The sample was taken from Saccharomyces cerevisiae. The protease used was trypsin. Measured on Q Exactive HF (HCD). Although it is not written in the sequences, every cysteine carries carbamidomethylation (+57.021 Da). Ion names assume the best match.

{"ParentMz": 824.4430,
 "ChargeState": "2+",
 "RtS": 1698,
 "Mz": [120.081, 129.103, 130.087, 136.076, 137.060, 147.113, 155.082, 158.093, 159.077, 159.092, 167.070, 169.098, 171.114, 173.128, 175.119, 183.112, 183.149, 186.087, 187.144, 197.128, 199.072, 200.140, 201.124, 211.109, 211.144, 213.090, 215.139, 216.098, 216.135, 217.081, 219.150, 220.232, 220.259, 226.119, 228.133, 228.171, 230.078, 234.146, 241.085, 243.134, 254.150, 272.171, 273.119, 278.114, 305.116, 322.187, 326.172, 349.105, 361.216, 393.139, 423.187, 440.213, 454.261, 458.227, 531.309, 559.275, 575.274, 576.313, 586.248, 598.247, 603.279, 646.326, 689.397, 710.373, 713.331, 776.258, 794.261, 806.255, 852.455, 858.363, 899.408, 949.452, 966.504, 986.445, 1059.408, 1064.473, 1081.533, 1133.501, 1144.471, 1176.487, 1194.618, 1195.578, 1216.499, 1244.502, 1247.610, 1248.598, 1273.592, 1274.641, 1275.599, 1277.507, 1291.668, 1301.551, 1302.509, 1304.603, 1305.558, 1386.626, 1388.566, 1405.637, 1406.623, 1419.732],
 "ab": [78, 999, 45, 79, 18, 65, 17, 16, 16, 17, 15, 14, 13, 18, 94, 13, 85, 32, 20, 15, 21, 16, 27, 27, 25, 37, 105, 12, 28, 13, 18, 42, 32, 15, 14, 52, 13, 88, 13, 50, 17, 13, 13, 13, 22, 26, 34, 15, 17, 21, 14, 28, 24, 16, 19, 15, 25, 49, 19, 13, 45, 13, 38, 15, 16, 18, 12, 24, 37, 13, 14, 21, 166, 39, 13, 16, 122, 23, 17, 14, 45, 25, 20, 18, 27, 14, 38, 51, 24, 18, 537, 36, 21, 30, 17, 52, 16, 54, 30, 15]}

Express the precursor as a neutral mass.
With 1.00728 as the proton mass, (m/z − 1.00728) × 2 = 1646.871 Da.

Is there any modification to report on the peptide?
Yes; acetylation on the N-terminus.

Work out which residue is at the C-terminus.
Arginine, R.

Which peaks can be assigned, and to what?
Imm-Y: 136.076
y1-NH3: 158.093
y1: 175.119
a2: 201.124
b2-H2O: 211.109
internal PID: 326.172
y3: 361.216
internal DNY: 393.139
internal PIDN: 440.213
b4: 454.261
y4-NH3: 458.227
y5-NH3: 559.275
y5: 576.313
internal PIDNY: 603.279
y11 2+: 646.326
y6: 689.397
y12 2+: 710.373
y7: 852.455
y8: 966.504
y9: 1081.533
y10: 1194.618
y11-NH3: 1274.641
y11: 1291.668
y12: 1419.732

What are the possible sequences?
[Acetyl]-SVKPIDNYITNSVR, probability 0.98

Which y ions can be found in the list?
y1, y3, y5, y6, y7, y8, y9, y10, y11 and y12.